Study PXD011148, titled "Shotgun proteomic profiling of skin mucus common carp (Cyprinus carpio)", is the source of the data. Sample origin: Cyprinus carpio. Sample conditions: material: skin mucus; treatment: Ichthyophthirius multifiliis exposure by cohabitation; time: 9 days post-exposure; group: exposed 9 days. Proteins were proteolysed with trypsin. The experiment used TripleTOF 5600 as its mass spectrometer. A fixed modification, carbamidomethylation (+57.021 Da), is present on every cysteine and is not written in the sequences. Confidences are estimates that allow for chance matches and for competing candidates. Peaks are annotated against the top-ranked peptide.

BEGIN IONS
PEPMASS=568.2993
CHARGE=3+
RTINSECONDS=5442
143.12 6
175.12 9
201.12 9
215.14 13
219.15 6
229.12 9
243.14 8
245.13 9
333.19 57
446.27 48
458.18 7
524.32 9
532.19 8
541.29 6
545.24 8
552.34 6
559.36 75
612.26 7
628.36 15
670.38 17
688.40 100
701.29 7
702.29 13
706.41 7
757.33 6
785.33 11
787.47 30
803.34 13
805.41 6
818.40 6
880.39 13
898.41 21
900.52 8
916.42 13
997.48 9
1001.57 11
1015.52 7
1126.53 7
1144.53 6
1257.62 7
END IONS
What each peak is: 175.12 y1+; 333.19 y3+; 446.27 y4+; 559.36 y5+; 688.40 y6+; 787.47 y7+; 702.29 b7+; 803.34 b8+; 916.42 b9+; 1144.53 b11+; 1257.62 b12+; 245.13 y2-NH3+; 670.38 y6-H2O+; 785.33 b8-H2O+; 898.41 b9-H2O+; 997.48 b10-H2O+; 1126.53 b11-H2O+; 143.12 a2+; 215.14 internal TL; 229.12 internal VE
Proposed peptide: GLGTDEETLVEILASR, 0.99
Modified residues: none; Monoisotopic mass: 1701.8785 Da; Error: -1.4 ppm; Bond coverage: 8 of 15; Measured neutral mass: 1701.876 Da